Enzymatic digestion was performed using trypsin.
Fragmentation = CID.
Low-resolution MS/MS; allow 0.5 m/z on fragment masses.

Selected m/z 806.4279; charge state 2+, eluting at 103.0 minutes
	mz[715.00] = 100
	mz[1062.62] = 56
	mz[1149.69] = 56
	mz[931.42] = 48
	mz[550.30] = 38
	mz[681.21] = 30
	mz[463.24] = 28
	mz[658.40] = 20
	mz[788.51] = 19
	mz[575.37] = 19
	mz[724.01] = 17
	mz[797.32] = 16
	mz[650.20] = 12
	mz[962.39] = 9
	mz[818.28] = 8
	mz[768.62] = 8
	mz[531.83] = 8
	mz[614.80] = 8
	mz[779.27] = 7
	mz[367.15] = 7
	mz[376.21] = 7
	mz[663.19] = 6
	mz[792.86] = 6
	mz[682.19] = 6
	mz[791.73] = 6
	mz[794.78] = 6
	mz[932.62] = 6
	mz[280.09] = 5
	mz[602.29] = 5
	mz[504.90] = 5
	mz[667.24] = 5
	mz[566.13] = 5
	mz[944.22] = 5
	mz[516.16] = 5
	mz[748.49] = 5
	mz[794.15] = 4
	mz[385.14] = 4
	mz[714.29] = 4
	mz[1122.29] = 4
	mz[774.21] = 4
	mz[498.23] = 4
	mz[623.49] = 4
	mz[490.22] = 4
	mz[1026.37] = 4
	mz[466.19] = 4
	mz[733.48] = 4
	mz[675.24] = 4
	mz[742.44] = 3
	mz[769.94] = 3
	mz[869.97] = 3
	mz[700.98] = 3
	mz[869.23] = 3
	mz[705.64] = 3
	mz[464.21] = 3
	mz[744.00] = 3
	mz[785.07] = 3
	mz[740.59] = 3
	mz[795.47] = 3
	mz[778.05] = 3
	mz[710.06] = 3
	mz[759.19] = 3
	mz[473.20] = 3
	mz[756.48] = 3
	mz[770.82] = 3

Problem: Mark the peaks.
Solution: y4 463.24 | y5 +S 550.30 | y6 +M 681.21 | y9 +PAI 962.39 | y10 +C(cam) 1122.29 | b2 +(tmt)-FL 490.22 | b3 +C(cam) 650.20 | b5 +PA 818.28 | b6 +I 931.42 | b7 +M 1062.62 | b8 +S 1149.69 | y6-H2O 663.19 | parent-H2O 2+ 797.32 | y4 iso1 464.21 | y6 iso1 682.19

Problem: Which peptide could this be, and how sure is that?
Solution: (tmt)-FLC(cam)PAIMSPSLF
Confidence in the match: 0.99
Alternative assignments: none

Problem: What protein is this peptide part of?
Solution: Disabled homolog 2-interacting protein (DAB2IP, Q5VWQ8), residues 525 to 536 (other genes whose proteins hold it: 2).

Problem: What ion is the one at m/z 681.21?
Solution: The annotation at m/z 681.21 is y6, which stands for the last 6 residues (MSPSLF), charge 1+.

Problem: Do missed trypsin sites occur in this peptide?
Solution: It has none.